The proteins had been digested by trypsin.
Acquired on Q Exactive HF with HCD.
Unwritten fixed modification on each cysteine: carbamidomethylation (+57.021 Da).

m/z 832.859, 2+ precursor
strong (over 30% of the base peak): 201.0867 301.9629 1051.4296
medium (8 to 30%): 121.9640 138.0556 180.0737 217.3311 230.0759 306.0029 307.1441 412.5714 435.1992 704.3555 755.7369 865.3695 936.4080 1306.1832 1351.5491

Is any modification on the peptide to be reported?
No, there is none to report.

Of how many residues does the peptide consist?
Residue count: 15.

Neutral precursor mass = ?
With 1.00728 as the proton mass, (m/z − 1.00728) × 2 = 1663.703 Da.

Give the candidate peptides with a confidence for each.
{"EAIDNADADTDVQCK": 0.99}

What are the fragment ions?
| m/z | ion |
|---|---|
| 307.14 | y2 |
| 435.20 | y3 |
| 865.37 | y7 |
| 936.41 | y8 |
| 1051.43 | y9 |
| 1351.55 | y12 |
| 201.09 | b2 |
| 230.08 | internal DN |

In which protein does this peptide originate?
Receptor-like cytosolic serine/threonine-protein kinase RBK2 (RBK2, Q8RXC8), residues 52 to 66 (not unique: other genes encoding it, 3).

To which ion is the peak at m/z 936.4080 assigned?
m/z 936.4080: y8, the last 8 residues (ADTDVQCK), charge 1+.